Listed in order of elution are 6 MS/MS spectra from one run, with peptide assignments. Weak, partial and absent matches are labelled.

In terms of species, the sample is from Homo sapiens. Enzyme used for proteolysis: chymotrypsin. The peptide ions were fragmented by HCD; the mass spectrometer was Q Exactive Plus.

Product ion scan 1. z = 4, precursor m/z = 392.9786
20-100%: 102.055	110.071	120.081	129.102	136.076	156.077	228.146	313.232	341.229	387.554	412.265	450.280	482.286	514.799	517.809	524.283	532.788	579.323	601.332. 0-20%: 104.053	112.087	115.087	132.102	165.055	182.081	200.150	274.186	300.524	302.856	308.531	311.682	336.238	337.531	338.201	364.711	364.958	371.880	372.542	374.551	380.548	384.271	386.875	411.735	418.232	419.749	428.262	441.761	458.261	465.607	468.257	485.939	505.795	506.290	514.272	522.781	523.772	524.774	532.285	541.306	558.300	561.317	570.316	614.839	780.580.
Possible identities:
1) RALAEEAKRQRQL: 0.95
Matched peaks:
  102.055 Imm-E
  112.087 Imm-R-NH3
  132.102 y1+
  200.150 a2+
  228.146 b2+
  300.524 y7+++
  313.232 a3+
  341.229 b3+
  384.271 a4+
  412.265 b4+
  441.761 y7-NH3++
  450.280 y7++
  505.795 y8-H2O++
  506.290 y8-NH3++
  514.799 y8++
  524.283 b5-NH3+
  541.306 b5+
  570.316 y9-H2O++
  579.323 y9++
  614.839 y10++

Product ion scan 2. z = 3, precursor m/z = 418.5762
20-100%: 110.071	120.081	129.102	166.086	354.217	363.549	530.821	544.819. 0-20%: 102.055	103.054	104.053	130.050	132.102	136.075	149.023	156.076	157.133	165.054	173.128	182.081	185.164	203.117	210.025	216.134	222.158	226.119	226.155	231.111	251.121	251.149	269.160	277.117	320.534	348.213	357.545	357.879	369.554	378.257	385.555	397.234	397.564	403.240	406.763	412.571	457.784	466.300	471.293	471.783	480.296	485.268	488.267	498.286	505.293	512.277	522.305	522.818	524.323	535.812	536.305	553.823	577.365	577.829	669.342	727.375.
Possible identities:
1) RKSVKRGFEF: 0.85
2) something unlisted: 0.15
Matched peaks:
  102.055 Imm-E
  120.081 Imm-F
  166.086 y1+
  277.117 y2-H2O+
  378.257 b6++
  406.763 b7++
  412.571 precursor-H2O+++
  471.293 b8-H2O++
  471.783 b8-NH3++
  480.296 b8++
  485.268 y8++
  535.812 b9-H2O++
  536.305 b9-NH3++
  544.819 b9++

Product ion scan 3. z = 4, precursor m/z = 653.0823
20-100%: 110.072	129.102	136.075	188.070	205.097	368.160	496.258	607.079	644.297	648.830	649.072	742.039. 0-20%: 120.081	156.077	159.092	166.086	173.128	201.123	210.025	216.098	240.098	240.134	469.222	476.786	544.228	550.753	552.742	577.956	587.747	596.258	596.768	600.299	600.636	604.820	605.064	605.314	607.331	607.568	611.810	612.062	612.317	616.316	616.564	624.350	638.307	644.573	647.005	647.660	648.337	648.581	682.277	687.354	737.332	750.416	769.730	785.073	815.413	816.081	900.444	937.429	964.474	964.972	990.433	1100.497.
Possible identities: unknown

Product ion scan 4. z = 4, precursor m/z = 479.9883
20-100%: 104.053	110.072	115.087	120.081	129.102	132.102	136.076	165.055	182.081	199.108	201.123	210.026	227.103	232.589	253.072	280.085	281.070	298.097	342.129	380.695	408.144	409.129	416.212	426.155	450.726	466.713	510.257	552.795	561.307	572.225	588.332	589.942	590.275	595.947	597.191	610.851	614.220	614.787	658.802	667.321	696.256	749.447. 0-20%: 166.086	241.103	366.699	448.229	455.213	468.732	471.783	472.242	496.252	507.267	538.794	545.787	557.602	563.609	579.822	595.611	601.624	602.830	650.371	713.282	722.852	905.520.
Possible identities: no confident match

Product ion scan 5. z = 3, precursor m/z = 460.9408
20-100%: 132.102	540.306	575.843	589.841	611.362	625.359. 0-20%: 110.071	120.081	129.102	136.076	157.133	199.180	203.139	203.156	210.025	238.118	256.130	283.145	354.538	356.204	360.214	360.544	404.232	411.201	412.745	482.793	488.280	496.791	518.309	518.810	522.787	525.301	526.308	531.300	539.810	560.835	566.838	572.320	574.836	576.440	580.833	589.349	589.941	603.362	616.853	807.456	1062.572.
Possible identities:
1) AQRARLQPASVAL: 0.98
Matched peaks:
  132.102 y1+
  203.139 y2+
  238.118 internal PAS-H2O
  256.130 internal PAS
  356.204 b3+
  404.232 b7-NH3++
  412.745 b7++
  488.280 b9-NH3++
  496.791 b9++
  531.300 b10-H2O++
  540.306 b10++
  580.833 b11-H2O++
  589.841 b11++
  625.359 b12++
  807.456 b7-NH3+
  1062.572 b10-NH3+

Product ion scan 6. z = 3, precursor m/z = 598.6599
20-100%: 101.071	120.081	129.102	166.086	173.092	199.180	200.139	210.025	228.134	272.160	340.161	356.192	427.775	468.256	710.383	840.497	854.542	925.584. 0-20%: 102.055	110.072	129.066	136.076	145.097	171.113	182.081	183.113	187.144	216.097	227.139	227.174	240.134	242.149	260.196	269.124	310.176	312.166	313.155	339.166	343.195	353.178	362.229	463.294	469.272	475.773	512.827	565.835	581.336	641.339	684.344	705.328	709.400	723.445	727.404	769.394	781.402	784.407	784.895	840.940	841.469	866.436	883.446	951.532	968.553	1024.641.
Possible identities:
1) ILSLKNSEQETLQKY: 0.80
2) something unlisted: 0.20
Matched peaks:
  101.071 Imm-Q
  102.055 Imm-E
  136.076 Imm-Y
  182.081 y1+
  199.180 a2+
  227.174 b2+
  310.176 y2+
  684.344 y11++
  781.402 y6+
  784.407 y13++
  840.940 y14++